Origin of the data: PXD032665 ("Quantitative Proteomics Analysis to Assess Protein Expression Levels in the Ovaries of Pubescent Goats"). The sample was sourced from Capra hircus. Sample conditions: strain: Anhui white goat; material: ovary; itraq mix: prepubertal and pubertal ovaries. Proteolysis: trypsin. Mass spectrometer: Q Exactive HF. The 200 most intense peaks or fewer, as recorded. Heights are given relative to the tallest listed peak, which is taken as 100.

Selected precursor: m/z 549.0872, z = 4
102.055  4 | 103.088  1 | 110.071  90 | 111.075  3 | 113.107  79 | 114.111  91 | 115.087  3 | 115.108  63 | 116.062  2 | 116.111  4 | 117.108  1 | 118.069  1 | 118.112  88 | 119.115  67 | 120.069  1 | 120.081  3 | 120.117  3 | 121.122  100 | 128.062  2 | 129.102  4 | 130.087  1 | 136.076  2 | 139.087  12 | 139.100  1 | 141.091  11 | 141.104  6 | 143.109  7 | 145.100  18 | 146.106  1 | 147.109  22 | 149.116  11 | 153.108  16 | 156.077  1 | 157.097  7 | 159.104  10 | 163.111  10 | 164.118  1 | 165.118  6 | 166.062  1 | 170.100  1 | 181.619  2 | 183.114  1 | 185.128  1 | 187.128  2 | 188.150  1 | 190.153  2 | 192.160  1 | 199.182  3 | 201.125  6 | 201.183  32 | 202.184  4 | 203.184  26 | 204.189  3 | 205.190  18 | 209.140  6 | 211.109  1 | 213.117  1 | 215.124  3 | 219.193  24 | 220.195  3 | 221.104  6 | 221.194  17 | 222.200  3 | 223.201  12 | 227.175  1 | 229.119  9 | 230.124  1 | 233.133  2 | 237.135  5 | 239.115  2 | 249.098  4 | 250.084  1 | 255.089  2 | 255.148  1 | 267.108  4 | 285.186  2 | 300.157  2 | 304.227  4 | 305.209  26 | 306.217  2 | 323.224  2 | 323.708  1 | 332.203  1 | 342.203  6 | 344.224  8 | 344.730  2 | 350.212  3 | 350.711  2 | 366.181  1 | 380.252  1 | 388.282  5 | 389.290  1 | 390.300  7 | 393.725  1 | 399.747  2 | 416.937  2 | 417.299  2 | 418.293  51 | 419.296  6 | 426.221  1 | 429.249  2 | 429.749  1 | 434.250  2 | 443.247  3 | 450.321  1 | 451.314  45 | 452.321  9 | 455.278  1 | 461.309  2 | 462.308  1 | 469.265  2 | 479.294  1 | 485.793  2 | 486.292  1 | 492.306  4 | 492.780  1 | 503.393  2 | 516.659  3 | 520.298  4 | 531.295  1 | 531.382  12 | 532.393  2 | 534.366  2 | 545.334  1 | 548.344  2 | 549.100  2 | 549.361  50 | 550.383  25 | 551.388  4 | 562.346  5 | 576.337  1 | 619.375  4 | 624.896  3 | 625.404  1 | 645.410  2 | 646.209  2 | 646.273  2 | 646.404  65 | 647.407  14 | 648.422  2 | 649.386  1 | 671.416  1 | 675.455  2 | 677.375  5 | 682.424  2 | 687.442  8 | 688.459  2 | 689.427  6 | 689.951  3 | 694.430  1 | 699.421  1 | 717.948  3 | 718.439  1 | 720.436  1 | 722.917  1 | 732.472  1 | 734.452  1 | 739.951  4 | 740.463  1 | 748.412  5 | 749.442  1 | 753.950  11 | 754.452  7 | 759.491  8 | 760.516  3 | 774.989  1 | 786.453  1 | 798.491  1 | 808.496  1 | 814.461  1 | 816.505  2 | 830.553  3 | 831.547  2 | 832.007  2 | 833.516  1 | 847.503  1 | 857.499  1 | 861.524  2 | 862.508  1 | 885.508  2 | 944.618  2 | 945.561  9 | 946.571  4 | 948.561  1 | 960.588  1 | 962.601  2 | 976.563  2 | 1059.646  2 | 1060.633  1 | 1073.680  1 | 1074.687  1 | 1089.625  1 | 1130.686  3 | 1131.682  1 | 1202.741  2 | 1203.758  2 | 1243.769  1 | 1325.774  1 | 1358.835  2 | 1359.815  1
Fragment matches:
| m/z | ion |
|---|---|
| 451.314 | y1 +K[iTRAQ8plex] |
| 687.442 | y3 +HV |
| 344.224 | y3(2+) |
| 624.896 | y5(2+) +K[iTRAQ8plex]E |
| 416.937 | y5(3+) |
| 682.424 | y6(2+) +D |
| 455.278 | y6(3+) |
| 516.659 | y8(3+) +IA |
| 418.293 | b1 +[iTRAQ8plex]-L |
| 531.382 | b2 +L |
| 646.404 | b3 +D |
| 759.491 | b4 +I |
| 945.561 | b6 +AD |
| 689.427 | b7(2+) +K[iTRAQ8plex] |
| 753.950 | b8(2+) +E |
| 399.747 | y4-H2O(2+) |
| 1359.815 | b7-H2O |
| 390.300 | a1 |
| 503.393 | a2 |
| 185.128 | int(IA) |
| 209.140 | int(HV-CO) |
| 229.119 | int(LD) |
| 237.135 | int(HV) |
| 239.115 | int(EH-CO) |
| 249.098 | int(EH-H2O) |
| 267.108 | int(EH) |
| 300.157 | int(DIA) |
| 342.203 | int(LDI) |
| 562.346 | int(K[iTRAQ8plex]E) |
| 677.375 | int(DK[iTRAQ8plex]E) |
| 748.412 | int(ADK[iTRAQ8plex]E) |
| 102.055 | Imm-E |
| 110.071 | Imm-H |
| 305.209 | intact tag |
| 113.107 | reporter ion |
| 114.111 | reporter ion |
| 115.108 | reporter ion |
| 116.111 | reporter ion |
| 117.108 | reporter ion |
| 118.112 | reporter ion |
| 119.115 | reporter ion |
| 120.117 | reporter ion |
| 121.122 | reporter ion |
| 111.075 | Imm-H M+1 |
| 230.124 | int(LD) M+1 |
| 344.730 | y3(2+) M+1 |
| 419.296 | b1 M+1 |
| 452.321 | y1 M+1 |
| 647.407 | b3 M+1 |
| 754.452 | b8(2+) M+1 |
| 946.571 | b6 M+1 |
Likeliest peptide: [iTRAQ8plex]-LLDIADK[iTRAQ8plex]EHVK[iTRAQ8plex], almost certain, 99%
Mods: an iTRAQ 8-plex tag on the N-terminus, an iTRAQ 8-plex tag on K7 and an iTRAQ 8-plex tag on K11 | Share of listed intensity explained: 62% | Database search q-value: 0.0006 | Observed mass: 2192.320 Da | Order not shown by the fragments: H9-V10